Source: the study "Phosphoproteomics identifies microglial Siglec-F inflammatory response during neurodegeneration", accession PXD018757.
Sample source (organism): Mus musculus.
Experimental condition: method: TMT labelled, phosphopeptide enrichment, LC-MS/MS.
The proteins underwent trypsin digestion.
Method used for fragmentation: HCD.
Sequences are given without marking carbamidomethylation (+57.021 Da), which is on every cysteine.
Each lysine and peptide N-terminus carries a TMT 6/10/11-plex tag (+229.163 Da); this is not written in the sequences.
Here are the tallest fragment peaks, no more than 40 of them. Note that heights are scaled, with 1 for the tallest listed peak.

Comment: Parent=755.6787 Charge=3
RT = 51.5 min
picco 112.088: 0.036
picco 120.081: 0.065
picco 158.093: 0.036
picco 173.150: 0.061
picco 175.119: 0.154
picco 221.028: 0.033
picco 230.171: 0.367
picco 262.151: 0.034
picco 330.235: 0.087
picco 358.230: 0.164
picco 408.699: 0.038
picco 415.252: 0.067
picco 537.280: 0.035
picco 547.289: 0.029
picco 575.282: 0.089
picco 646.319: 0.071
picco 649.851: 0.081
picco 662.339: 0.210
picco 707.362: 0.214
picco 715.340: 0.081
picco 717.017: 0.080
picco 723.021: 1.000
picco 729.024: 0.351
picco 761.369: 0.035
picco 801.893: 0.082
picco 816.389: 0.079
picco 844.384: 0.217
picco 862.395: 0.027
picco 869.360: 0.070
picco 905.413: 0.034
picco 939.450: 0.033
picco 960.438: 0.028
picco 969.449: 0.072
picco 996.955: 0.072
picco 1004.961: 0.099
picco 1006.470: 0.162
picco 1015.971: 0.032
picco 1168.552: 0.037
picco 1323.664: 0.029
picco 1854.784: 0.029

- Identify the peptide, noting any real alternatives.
  QGCAS(ph)EPKDGCFQSR 99%

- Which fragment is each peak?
  112.088 imm. R-NH3; 120.081 imm. F; 158.093 y1-NH3; 175.119 y1; 230.171 whole tag; 262.151 y2; 330.235 a1; 358.230 b1; 415.252 b2; 537.280 y4; 547.289 a3; 575.282 b3; 646.319 b4; 649.851 b8-H3PO4++; 662.339 y9++; 707.362 b9-H3PO4++; 715.340 b5-H3PO4; 723.021 prec-H3PO4+++; 761.369 y11-H3PO4++; 844.384 b6-H3PO4; 869.360 y7; 905.413 y14-H3PO4++; 1323.664 y9

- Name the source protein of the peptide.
  Transcription factor HIVEP2 (Hivep2, Q3UHF7), residues 1486 to 1500.

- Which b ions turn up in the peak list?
  b1, b2, b3 and b4.